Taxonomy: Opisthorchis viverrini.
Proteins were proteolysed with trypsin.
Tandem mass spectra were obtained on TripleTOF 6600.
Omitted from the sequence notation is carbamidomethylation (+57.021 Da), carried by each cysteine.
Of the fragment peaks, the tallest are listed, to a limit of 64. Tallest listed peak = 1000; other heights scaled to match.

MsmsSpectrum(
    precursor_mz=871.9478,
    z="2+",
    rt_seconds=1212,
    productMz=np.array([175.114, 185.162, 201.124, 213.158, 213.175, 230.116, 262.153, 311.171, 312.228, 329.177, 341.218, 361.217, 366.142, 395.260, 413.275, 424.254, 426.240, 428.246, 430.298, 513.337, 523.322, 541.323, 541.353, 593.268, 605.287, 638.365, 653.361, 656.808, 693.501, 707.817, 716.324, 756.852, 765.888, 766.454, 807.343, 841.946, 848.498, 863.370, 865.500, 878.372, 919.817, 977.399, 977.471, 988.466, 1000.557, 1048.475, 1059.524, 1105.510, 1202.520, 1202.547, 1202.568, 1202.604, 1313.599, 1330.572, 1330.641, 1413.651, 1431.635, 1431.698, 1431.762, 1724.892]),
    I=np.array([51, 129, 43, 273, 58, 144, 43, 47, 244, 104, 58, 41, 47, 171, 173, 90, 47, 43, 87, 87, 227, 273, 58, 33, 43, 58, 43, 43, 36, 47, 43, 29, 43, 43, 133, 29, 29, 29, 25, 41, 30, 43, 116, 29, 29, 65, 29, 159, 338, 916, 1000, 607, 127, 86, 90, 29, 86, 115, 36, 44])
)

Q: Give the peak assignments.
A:
* 1202.568 = y12
* 213.158 = b2
* 541.323 = b5
* 312.228 = b3
* 523.322 = b5-H2O
* 413.275 = b4
* 395.260 = b4-H2O
* 1105.510 = y11
* 230.116 = int TQ
* 807.343 = y7
* 185.162 = a2
* 1313.599 = y13-NH3
* 977.471 = y9
* 1431.698 = y14
* 329.177 = int VTQ
* 1330.641 = y13
* 513.337 = a5
* 1048.475 = y10
* 638.365 = b6
* 175.114 = y1
* 311.171 = int VTQ-H2O
* 426.240 = int VTQP
* 707.817 = y14-NH3++
* 605.287 = y5
* 716.324 = y14++
* 201.124 = int VT
* 262.153 = y2
* 656.808 = y13-H2O++
* 765.888 = y15++
* 766.454 = b8
* 361.217 = y3
* 878.372 = y8
* 593.268 = y12-NH3++
* 756.852 = y15-H2O++
* 848.498 = b9-NH3
* 1413.651 = y14-H2O
* 865.500 = b9

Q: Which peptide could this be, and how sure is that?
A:
- VIVTQPGAVASDEDVSR (prob. 99%)

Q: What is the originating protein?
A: Basement membrane-specific heparan sulfate proteoglycan core protein (T265_00466, A0A075A363), residues 5620 to 5636 (shared; other genes: 1).